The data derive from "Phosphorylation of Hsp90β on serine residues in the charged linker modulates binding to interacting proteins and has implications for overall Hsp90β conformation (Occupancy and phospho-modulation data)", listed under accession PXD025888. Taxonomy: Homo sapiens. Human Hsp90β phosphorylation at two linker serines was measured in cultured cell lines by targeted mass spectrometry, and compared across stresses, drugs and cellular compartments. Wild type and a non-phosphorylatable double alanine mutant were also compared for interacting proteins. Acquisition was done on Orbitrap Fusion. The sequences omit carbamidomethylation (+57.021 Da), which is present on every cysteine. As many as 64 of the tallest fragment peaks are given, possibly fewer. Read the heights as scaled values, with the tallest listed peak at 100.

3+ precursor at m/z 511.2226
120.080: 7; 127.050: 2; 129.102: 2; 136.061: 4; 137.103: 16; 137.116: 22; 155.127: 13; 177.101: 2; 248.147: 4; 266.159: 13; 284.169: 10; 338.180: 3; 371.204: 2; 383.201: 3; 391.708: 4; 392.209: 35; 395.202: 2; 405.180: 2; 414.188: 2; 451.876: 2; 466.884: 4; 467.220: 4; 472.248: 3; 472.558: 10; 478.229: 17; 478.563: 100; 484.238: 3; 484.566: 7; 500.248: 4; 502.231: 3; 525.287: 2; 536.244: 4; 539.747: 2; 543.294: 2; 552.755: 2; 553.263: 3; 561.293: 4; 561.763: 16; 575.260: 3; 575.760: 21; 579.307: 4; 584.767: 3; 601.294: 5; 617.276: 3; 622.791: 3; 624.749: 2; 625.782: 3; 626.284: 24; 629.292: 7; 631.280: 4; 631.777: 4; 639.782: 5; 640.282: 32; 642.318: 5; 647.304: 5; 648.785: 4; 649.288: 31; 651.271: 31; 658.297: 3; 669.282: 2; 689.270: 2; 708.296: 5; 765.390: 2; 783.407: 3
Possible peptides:
1) GNR[Label:13C(6)15N(4)]ES[Phospho]DGFR[Label:13C(6)15N(4)]EEK[Label:13C(6)15N(2)] (99%)
Elemental formula: C39[13C]18H91N10[15N]10O26P
Monoisotopic mass: 1530.6458 Da
Bond coverage: 5 of 11
Protein: Bcl-2-associated transcription factor 1 (BCLAF1, Q9NYF8)
Location: 446-457
Taxon: Homo sapiens
Stretches of unproven order: G1-R3, S5-D6, G7-E10
Ion assignments: 155.127 = y(1)+; 284.169 = y(2)+; 783.407 = y(6)+; 392.209 = y(6)++; 338.180 = b(3)+; 467.220 = b(4)+; 624.749 = b(10)++; 689.270 = b(11)++; 137.116 = y(1)-H2O+; 266.159 = y(2)-H2O+; 395.202 = y(3)-H2O+; 765.390 = y(6)-H2O+; 383.201 = y(6)-H2O++; 484.238 = y(8)-H3PO4++; 536.244 = b(5)-H3PO4+; 651.271 = b(6)-H3PO4+; 708.296 = b(7)-H3PO4+; 575.760 = b(10)-H3PO4++; 640.282 = b(11)-H3PO4++; 478.563 = precursor-H3PO4+++; 371.204 = int. GFR[Label:13C(6)15N(4)]; 500.248 = int. GFR[Label:13C(6)15N(4)]E; 120.080 = immonium F